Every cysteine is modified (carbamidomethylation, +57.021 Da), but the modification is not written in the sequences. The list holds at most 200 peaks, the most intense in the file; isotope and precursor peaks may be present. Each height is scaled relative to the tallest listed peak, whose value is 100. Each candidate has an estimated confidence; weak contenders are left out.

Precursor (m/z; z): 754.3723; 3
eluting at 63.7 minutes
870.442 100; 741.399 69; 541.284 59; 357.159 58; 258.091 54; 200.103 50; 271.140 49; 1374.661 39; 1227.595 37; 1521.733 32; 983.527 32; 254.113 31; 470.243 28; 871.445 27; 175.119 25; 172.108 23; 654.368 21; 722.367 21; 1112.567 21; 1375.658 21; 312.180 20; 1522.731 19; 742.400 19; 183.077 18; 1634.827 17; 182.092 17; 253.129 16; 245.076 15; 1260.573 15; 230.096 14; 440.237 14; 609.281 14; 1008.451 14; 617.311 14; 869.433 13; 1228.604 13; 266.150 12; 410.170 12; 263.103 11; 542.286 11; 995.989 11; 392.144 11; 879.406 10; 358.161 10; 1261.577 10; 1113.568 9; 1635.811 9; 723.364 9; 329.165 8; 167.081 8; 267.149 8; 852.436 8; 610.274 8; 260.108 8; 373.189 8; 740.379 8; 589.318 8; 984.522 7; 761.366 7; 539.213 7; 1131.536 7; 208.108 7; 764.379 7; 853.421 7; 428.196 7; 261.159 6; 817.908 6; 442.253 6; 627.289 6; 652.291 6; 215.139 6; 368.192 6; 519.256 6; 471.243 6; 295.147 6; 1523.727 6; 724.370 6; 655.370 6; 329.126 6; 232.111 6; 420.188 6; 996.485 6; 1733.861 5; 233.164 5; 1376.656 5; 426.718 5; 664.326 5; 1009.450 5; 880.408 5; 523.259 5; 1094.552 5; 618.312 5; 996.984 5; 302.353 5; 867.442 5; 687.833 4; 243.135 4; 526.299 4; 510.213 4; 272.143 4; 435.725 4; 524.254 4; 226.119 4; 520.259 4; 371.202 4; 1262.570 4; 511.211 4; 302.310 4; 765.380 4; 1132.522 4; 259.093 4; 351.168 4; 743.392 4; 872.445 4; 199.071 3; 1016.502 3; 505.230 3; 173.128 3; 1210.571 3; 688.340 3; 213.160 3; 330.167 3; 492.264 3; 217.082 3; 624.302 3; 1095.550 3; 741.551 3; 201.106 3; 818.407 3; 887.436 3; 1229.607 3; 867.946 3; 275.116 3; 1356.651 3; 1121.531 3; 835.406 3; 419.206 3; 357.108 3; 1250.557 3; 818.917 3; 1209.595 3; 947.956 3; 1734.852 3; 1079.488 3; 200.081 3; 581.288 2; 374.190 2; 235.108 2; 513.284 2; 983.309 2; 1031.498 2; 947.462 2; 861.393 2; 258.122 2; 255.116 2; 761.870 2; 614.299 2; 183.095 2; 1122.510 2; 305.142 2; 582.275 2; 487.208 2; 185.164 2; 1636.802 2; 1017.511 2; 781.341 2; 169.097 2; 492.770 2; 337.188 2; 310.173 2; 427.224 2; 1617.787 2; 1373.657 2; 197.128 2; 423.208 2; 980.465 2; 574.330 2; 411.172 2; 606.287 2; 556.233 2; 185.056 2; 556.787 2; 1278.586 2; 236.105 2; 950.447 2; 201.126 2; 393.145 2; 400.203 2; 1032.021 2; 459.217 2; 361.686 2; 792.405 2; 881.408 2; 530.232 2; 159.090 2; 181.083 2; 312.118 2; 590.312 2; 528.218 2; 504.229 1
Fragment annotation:
y1 +R	175.119
y2 +H	312.180
y3 +Q	440.237
y4 +T	541.284
y5 +I	654.368
y6 +S	741.399
y6(2+)	371.202
y7 +E	870.442
y7(2+)	435.725
y8 +I	983.527
y8(2+)	492.264
y9 +E	1112.567
y9(2+)	556.787
y10 +D	1227.595
y10(2+)	614.299
y11 +F	1374.661
y11(2+)	687.833
y12 +F	1521.733
y12(2+)	761.366
y13 +L	1634.827
y13(2+)	817.908
y14 +V	1733.861
y14(2+)	867.442
y15(2+) +C	947.462
y16(2+) +P	995.989
y16(3+)	664.326
y17(2+) +A	1031.498
b2 +QA	200.103
b3 +A	271.140
b4 +P	368.192
b5 +C	528.218
b6 +V	627.289
b7 +L	740.379
b8 +F	887.436
b11 +FDE	1278.586
y2-17	295.147
y3-17	423.208
y4-17	524.254
y7-18	852.436
y7-17	853.421
y7-18(2+)	426.718
y9-18	1094.552
y10-18	1209.595
y10-17	1210.571
y11-18	1356.651
y13-17	1617.787
b2-18	182.092
b2-17	183.077
b3-18	253.129
b3-17	254.113
b4-17	351.168
b5-18	510.213
b6-18	609.281
b7-18	722.367
b8-18	869.433
b9-18	1016.502
b10-18	1131.536
b10-17	1132.522
b11-18	1260.573
b12-18	1373.657
a2	172.108
int. AP	169.097
int. VL-28	185.164
int. IT-18	197.128
int. ES-18	199.071
int. VL	213.160
int. IT	215.139
int. ES	217.082
int. PC-28	230.096
int. CV-28	232.111
int. LF-28	233.164
int. FD-28	235.108
int. EI	243.135
int. DE	245.076
int. PC	258.091
int. CV	260.108
int. LF	261.159
int. FD	263.103
int. APC	329.126
int. IES	330.167
int. PCV	357.159
int. DEI	358.161
int. CVL	373.189
int. FDE	392.144
int. FFD	410.170
int. APCV	428.196
int. PCVL	470.243
int. FDEI	505.230
int. CVLF	520.259
int. FFDE	539.213
int. PCVLF	617.311
int. PCVLFF	764.379
b2-18 13C	183.095
b2 13C	201.106
b3-17 13C	255.116
int. PC 13C	259.093
b3 13C	272.143
int. CVL 13C	374.190
int. FDE 13C	393.145
int. FFD 13C	411.172
y7-18(2+) 13C	427.224
int. PCVL 13C	471.243
y8(2+) 13C	492.770
y4 13C	542.286
int. PCVLF 13C	618.312
y5 13C	655.370
y11(2+) 13C	688.340
b7-18 13C	723.364
b7-18 13C2	724.370
y6 13C	742.400
y12(2+) 13C	761.870
int. PCVLFF 13C	765.380
y13(2+) 13C	818.407
y14(2+) 13C	867.946
y7 13C	871.445
y7 13C2	872.445
y15(2+) 13C	947.956
y8 13C	984.522
y16(2+) 13C	996.485
y16(2+) 13C2	996.984
b9-18 13C	1017.511
y9-18 13C	1095.550
y9 13C	1113.568
y10 13C	1228.604
y10 13C2	1229.607
b11-18 13C	1261.577
b11-18 13C2	1262.570
y11 13C	1375.658
y11 13C2	1376.656
y12 13C	1522.731
y12 13C2	1523.727
y14 13C	1734.852
Call: QAAPCVLFFDEIESITQHR (prob. 99%)
PTMs: only the fixed ones
Calculated mass: 2260.0947 Da
Error: +0.2 ppm
Intensity explained: 86%
Bond coverage: 17 of 18
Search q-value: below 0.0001

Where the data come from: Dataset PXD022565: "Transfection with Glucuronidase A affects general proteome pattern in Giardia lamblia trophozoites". Species sampled: Giardia duodenalis assemblage B. Conditions of this sample: strain: WBC6; material: trophozoites; genotype: wild type (untransfected); medium: modified TYI-S-33. Protein cleavage by trypsin. Acquired on Q Exactive HF with HCD.